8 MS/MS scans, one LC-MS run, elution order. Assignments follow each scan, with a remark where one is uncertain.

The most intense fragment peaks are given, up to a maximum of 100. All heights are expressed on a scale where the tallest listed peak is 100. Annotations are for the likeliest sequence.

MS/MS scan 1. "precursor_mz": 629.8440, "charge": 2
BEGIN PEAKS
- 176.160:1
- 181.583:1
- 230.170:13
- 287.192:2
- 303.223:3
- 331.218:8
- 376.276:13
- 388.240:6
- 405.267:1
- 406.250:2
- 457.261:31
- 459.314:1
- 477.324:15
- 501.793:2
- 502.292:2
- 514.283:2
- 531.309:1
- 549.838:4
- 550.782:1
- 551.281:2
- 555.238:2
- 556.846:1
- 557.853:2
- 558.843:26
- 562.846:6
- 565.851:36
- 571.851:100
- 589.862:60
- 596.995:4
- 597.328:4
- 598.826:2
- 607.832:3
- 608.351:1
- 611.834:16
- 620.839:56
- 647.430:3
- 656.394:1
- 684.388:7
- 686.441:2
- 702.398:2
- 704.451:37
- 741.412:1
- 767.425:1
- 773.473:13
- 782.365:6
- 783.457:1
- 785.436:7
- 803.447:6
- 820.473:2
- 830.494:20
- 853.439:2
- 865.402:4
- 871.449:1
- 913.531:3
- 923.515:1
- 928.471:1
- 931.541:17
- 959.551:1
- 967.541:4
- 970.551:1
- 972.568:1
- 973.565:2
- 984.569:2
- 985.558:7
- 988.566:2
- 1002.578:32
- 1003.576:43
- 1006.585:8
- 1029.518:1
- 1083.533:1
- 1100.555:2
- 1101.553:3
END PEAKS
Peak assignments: {"376.276": "y1 +K[+229.1629]", "477.324": "y2 +T", "704.451": "y4 +NI", "871.449": "y5 +S[+79.9663]", "287.192": "b1 +[+229.1629]-G", "388.240": "b2 +T", "555.238": "b3 +S[+79.9663]", "782.365": "b5 +NI", "459.314": "y2-H2O", "686.441": "y4-H2O", "773.473": "y5-H3PO4", "853.439": "y5-H2O", "457.261": "b3-H3PO4", "684.388": "b5-H3PO4", "785.436": "b6-H3PO4", "865.402": "b6-H2O", "620.839": "prec-H2O++", "230.170": "cleaved tag"}
Peptide call: [+229.1629]-GTS[+79.9663]NITK[+229.1629]
Match confidence: 0.35
Runners-up: none of these (0.65)

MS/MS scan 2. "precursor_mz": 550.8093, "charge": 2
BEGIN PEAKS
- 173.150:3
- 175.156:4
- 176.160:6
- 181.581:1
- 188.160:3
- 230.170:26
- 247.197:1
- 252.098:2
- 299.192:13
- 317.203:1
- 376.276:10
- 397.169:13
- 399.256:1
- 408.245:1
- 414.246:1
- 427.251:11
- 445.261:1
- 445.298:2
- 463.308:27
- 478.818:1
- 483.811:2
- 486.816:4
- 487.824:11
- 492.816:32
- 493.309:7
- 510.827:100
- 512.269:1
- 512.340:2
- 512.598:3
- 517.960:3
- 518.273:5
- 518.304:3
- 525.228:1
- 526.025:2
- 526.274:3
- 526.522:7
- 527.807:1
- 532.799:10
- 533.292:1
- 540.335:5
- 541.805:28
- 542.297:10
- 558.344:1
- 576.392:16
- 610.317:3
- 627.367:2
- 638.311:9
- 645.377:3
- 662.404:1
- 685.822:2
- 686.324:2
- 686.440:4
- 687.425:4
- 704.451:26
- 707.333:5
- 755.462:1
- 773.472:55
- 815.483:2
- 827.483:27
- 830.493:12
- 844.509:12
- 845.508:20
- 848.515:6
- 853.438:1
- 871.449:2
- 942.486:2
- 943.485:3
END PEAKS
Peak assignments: -
Peptide call: unidentified

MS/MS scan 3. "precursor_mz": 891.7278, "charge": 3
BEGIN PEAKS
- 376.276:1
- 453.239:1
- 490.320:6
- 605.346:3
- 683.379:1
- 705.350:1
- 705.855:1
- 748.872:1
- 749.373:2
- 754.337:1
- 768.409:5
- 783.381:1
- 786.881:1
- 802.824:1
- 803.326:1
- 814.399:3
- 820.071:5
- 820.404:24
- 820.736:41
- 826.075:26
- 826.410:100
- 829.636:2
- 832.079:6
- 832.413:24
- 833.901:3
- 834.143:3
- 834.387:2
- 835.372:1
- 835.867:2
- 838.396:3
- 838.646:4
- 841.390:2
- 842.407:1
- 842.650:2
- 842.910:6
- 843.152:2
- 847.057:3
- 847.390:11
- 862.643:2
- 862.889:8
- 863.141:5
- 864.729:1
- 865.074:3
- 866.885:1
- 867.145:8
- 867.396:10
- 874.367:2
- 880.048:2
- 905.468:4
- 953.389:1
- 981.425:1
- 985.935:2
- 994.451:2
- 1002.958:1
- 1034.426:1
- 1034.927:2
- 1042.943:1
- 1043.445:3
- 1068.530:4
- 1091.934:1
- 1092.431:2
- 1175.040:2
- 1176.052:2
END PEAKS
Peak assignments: -
Peptide call: no confident match

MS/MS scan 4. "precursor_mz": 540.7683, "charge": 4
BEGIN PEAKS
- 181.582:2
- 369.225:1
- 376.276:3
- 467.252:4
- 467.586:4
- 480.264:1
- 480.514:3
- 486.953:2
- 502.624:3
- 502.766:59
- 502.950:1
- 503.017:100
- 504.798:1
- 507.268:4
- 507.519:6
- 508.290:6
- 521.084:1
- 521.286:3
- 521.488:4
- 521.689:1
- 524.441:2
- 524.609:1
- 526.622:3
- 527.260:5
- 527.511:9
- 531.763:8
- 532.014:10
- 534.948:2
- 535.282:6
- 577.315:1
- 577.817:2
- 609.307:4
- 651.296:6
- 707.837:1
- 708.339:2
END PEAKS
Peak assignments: -
Peptide call: none found

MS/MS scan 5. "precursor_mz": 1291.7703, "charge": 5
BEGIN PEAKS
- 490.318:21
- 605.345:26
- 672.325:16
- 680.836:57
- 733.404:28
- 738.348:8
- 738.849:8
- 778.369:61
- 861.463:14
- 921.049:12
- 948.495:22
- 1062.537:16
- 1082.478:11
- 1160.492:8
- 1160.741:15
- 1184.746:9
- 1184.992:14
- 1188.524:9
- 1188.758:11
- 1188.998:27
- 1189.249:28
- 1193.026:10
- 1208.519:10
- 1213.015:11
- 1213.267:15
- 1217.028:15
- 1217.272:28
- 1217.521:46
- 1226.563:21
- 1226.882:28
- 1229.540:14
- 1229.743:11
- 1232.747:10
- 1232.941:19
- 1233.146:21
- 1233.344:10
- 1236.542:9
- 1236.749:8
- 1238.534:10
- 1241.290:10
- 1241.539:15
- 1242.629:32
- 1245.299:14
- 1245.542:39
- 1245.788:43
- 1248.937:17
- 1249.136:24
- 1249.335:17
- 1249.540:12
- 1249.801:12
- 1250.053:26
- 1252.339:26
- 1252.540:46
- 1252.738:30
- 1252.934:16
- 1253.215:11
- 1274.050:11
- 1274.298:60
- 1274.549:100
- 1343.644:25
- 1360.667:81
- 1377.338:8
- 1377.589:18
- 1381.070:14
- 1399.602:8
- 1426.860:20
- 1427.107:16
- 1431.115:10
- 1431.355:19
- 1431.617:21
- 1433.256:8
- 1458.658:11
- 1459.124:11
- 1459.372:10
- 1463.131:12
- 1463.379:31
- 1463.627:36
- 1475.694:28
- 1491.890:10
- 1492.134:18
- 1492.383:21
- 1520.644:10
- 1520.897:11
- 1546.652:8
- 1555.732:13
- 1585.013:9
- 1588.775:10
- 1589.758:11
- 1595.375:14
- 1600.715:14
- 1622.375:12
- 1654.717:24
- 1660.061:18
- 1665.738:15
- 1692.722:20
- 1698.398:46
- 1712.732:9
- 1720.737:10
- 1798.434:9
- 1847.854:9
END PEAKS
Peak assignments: -
Peptide call: no reliable match

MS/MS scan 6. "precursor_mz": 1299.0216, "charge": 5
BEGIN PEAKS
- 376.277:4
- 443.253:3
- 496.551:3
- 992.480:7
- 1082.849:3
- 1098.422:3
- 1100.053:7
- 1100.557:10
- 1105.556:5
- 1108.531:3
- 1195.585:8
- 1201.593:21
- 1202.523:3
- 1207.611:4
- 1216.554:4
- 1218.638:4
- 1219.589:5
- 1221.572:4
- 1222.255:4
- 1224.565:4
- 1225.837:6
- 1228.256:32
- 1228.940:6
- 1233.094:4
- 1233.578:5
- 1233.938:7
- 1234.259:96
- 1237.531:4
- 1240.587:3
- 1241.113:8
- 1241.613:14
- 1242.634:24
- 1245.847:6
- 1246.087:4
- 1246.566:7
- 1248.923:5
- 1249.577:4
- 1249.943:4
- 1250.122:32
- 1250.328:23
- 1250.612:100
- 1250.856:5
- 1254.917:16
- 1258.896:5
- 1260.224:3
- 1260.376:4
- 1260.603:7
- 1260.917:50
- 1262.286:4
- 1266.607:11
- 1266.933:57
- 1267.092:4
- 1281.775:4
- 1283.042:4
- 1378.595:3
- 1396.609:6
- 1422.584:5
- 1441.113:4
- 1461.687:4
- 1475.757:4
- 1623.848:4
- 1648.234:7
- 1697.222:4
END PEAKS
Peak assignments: -
Peptide call: no peptide assigned

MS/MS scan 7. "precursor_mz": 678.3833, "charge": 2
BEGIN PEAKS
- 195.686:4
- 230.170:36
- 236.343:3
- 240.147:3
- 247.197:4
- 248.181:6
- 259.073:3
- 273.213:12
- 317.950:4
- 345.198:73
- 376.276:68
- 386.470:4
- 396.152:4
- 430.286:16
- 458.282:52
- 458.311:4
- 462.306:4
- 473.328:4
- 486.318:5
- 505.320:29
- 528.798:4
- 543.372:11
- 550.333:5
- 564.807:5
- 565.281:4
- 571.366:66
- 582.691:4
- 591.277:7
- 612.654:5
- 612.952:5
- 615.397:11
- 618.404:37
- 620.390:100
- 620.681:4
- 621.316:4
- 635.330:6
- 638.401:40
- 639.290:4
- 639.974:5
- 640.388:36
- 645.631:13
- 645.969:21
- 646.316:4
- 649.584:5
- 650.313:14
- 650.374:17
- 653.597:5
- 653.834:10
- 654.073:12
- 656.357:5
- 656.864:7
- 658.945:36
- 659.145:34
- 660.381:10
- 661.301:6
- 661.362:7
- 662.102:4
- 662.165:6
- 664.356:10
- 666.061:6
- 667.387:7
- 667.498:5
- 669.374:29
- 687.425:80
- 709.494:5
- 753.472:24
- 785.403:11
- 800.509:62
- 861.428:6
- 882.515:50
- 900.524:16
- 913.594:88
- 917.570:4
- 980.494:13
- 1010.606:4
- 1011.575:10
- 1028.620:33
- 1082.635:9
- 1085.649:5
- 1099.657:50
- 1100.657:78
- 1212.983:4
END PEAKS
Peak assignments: {"376.276": "y1 +K[+229.1629]", "505.320": "y2 +E", "618.404": "y3 +L", "785.403": "y4 +S[+79.9663]", "1011.575": "y6 +LI", "345.198": "b1 +[+229.1629]-D", "458.282": "b2 +L", "571.366": "b3 +I", "980.494": "b6 +S[+79.9663]LE", "687.425": "y4-H3PO4", "800.509": "y5-H3PO4", "913.594": "y6-H3PO4", "640.388": "b4-H3PO4", "753.472": "b5-H3PO4", "882.515": "b6-H3PO4", "430.286": "a2", "543.372": "a3", "669.374": "prec-H2O++", "230.170": "cleaved tag"}
Peptide call: [+229.1629]-DLIS[+79.9663]LEK[+229.1629]
Match confidence: 0.45
Runners-up: [+229.1629]-DLLS[+79.9663]IEK[+229.1629] (0.45)

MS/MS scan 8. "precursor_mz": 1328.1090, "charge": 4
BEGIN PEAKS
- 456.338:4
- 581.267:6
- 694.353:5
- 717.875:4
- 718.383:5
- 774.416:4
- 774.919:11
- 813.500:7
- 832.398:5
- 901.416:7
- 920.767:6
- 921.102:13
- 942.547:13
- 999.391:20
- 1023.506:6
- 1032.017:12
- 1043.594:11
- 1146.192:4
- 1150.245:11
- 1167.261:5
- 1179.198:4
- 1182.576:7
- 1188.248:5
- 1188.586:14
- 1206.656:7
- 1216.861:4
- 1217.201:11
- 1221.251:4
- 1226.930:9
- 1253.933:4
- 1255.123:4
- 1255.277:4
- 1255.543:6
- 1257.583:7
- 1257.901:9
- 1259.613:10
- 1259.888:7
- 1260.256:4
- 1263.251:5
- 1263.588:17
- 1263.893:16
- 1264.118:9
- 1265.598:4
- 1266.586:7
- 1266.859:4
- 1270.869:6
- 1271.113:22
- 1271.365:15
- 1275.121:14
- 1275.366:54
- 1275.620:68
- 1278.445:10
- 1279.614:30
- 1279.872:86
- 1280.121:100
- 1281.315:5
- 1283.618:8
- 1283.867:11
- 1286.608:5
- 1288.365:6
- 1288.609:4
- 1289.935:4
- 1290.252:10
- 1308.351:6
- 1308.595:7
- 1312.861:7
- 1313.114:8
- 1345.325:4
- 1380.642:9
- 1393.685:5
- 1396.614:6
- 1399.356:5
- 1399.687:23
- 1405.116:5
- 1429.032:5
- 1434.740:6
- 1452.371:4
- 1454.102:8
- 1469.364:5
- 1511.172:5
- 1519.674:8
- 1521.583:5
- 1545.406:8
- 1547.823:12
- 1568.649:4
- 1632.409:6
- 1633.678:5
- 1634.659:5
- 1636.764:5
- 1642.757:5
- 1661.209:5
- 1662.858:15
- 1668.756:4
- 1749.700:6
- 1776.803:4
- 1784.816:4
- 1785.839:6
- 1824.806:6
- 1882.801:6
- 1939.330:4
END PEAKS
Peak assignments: -
Peptide call: no reliable match

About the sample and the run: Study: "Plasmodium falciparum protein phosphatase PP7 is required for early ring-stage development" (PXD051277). Derived from Plasmodium falciparum 3D7. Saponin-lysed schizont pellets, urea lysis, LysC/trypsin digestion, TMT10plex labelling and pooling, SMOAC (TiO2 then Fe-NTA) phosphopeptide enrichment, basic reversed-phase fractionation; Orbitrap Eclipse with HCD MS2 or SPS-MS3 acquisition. Conditions of this sample: strain: 3D7 DiCre PP7-HA:loxP; material: schizonts (saponin-lysed parasite pellet); medium: RPMI 1640 with Albumax II in human erythrocytes; extract: SMOAC phosphopeptide enrichment, basic reversed-phase fractionation; tmt channels: vehicle (DMSO) vs rapamycin-induced PP7 disruption, 5 each; fraction: fraction 4. The proteins underwent trypsin digestion. Run on Orbitrap Eclipse, fragmented with CID.